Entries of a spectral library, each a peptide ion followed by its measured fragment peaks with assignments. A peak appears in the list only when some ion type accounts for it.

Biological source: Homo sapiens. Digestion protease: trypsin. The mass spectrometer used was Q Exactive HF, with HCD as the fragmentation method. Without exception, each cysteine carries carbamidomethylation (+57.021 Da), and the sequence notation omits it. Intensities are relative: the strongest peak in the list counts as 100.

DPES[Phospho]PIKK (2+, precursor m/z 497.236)
129.103 90 [y1-H2O]
130.087 26 [y1-NH3]
147.113 41 [y1]
185.093 27 [a2]
195.077 11 [b2-H2O]
213.087 18 [b2]
227.103 10 [internal PE]
275.208 19 [y2]
324.119 11 [b3-H2O]
342.130 7 [b3]
382.192 9 [y6-H2O++]
390.735 100 [y7-H3PO4++]
411.152 9 [b4-H3PO4]
439.724 66 [y7++]
448.253 76 [prec-H3PO4++]
485.345 15 [y4]
554.367 13 [y5-H3PO4]
588.168 9 [b5-H2O]
606.180 7 [b5]
652.343 24 [y5]
683.409 25 [y6-H3PO4]
763.379 10 [y6-H2O]
781.387 7 [y6]
Reliability: 99%

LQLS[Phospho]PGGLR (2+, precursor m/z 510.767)
175.119 9 [y1]
214.155 6 [a2]
225.124 20 [b2-NH3]
242.150 66 [b2]
250.154 4 [y5++]
281.089 2 [internal LS[Phospho]]
341.206 13 [y7-H3PO4++]
345.223 2 [y3]
402.246 7 [y4]
405.236 6 [y8-H3PO4++]
424.255 5 [b4-H3PO4]
445.219 11 [y8-H2O++]
454.224 6 [y8++]
461.777 6 [prec-H3PO4++]
499.300 43 [y5]
502.251 2 [prec-NH3++]
568.321 13 [y6-H3PO4]
666.299 11 [y6]
681.405 100 [y7-H3PO4]
779.382 20 [y7]
809.464 3 [y8-H3PO4]
890.413 8 [y8-NH3]
Reliability: 99%

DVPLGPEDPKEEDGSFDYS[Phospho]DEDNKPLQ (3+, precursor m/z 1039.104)
136.076 7 [Imm-Y]
147.077 15 [y1]
187.108 35 [a2]
215.103 9 [b2]
268.166 17 [internal PLG]
312.156 18 [b3]
357.214 37 [y3]
399.151 6 [internal GPED]
482.261 11 [b5]
599.351 18 [y5]
609.289 40 [internal PLGPED]
714.377 6 [y6]
958.451 7 [y8]
967.739 100 [y25+++]
1097.975 30 [y19-H3PO4++]
1125.446 7 [y9]
1137.959 9 [y19-H2O++]
1146.964 25 [y19++]
1268.535 11 [y22-H3PO4++]
1297.048 30 [y23-H3PO4++]
1317.521 12 [y22++]
1346.037 12 [y23++]
1353.593 6 [y24-H3PO4++]
1402.113 15 [y25-H3PO4++]
1451.102 12 [y25++]
1694.660 5 [y14]
Reliability: 98%